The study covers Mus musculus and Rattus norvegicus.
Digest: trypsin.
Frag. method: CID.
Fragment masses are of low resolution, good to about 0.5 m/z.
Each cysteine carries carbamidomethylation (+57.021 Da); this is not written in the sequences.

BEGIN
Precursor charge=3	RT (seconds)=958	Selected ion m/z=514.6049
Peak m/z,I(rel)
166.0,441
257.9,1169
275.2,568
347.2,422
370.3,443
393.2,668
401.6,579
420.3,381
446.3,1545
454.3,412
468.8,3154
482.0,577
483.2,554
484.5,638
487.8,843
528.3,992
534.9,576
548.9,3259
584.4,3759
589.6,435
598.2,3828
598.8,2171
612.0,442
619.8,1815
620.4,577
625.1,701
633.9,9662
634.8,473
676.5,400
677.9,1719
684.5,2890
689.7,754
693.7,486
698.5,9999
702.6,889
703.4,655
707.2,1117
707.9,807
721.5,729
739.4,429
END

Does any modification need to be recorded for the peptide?
Negative.

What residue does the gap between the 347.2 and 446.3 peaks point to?
The observed gap, 99.1, agrees with the residue mass of valine (V), 99.1.

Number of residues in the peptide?
A total of 14 residues.

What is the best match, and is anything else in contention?
RAERPETQGAVAEK 0.99

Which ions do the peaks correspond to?
y3 = 347.2; y4 = 446.3; y7 = 702.6; b6 = 739.4; b6++ = 370.3; b10++ = 548.9; b11++ = 598.2; b12++ = 633.9; b13++ = 698.5; y11-H2O++ = 584.4; y13-H2O++ or y7-H2O = 684.5